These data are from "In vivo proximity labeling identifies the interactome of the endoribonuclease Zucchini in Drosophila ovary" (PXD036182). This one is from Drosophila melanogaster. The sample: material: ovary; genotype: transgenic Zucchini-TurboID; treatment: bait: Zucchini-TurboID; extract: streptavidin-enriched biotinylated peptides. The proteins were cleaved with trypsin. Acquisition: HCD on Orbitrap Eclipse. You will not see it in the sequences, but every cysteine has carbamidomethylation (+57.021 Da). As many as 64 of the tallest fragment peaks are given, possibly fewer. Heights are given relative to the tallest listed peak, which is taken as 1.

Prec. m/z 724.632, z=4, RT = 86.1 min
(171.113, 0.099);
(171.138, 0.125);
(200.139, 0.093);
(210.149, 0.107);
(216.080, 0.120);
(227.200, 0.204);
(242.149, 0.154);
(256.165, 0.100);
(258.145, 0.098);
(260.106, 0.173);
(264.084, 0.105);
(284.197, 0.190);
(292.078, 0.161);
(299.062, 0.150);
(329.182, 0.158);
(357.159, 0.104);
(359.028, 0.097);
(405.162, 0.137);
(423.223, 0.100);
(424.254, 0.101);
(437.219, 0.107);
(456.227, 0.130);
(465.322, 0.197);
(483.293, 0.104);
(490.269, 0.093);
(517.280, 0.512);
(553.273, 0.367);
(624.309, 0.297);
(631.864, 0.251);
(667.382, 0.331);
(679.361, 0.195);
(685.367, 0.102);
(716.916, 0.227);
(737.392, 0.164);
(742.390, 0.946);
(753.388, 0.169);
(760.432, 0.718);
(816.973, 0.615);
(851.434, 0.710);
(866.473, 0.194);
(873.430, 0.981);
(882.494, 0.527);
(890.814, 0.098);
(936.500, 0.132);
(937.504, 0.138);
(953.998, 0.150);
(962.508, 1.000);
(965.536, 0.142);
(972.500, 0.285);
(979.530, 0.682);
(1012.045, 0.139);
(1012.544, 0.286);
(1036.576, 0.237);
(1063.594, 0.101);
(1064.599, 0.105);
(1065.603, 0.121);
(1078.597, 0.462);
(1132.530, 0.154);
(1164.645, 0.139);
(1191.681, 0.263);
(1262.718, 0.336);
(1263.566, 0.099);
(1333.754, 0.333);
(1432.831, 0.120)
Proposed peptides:
#1 SGKLMPAGMVCMLSVAALVKNLATYNR (prob. 99%)
Mods: only the fixed ones | Chemical formula: C125H215N35O35S4 | Theoretical neutral mass: 2894.5003 Da | Bond coverage: 18 of 26 | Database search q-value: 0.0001 | Species: Drosophila melanogaster | Residues whose order the peaks leave open: S1-M5, P6-A7, T24-R27
Explained peaks: internal VA at 171.113, internal VAA at 242.149, internal AAL at 256.165, internal SVA at 258.145, internal VC at 260.106, internal CM-CO at 264.084, internal ALV at 284.197, internal CM at 292.078, internal SVAA at 329.182, internal MPAG at 357.159, internal CML at 405.162, b9++ at 437.219, internal PAGMV at 456.227, y8++ at 490.269, b5 at 517.280, y4 at 553.273, y5 at 624.309, y11++ at 631.864, y12++ at 667.382, b7 at 685.367, y13++ at 716.916, y6 at 737.392, b8 at 742.390, y14++ at 760.432, y15++ at 816.973, y7 at 851.434, b9 at 873.430, y16++ at 882.494, y17-NH3++ at 953.998, y17++ at 962.508, b10 at 972.500, y8 at 979.530, y18++ at 1012.045, y18++ M+1 at 1012.544, y9 at 1078.597, b11 at 1132.530, y10 at 1191.681, y11 at 1262.718, b12 at 1263.566, y12 at 1333.754, y13 at 1432.831